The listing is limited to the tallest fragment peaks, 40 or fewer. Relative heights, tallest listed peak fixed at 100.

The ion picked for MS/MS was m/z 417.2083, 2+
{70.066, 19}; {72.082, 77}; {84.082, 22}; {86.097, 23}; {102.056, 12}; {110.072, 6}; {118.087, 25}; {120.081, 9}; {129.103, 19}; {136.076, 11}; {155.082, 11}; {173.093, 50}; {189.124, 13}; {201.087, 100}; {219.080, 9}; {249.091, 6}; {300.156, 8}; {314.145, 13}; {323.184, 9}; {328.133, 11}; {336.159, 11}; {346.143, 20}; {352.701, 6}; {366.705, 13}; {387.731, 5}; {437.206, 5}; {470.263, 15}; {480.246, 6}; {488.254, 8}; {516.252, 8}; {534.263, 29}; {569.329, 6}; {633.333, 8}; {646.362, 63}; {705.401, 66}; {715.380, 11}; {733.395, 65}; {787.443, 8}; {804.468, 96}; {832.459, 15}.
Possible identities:
* AEVPTM[Oxidation]AV, almost certain, 99%
Mods: oxidation on M6; Bonds covered: 6 of 7; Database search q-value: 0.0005; Protein's organism: Homo sapiens; Neutral mass: 832.402 Da; Stretches of unproven order: A1-E2
Fragment assignments: 70.07 is imm P; 72.08 is imm V; 102.06 is imm E; 118.09 is y1; 173.09 is a2; 189.12 is y2; 201.09 is b2; 300.16 is b3; 328.13 is internal PTM[Oxidation]-H2O; 336.16 is y3; 346.14 is internal PTM[Oxidation]; 437.21 is y4; 470.26 is y5-CH4SO; 480.25 is b5-H2O; 516.25 is y5-H2O; 534.26 is y5; 569.33 is y6-CH4SO; 633.33 is y6

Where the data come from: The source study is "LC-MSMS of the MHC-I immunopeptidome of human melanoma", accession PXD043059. organism=Homo sapiens. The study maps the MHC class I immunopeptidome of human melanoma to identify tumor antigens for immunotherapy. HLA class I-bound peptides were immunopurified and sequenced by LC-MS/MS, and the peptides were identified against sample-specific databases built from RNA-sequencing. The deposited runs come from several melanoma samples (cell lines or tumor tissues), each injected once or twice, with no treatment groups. Experimental condition: extract: MHC class I immunoprecipitated peptides. Enzyme: none (no digestion step). MS instrument: orbitrap.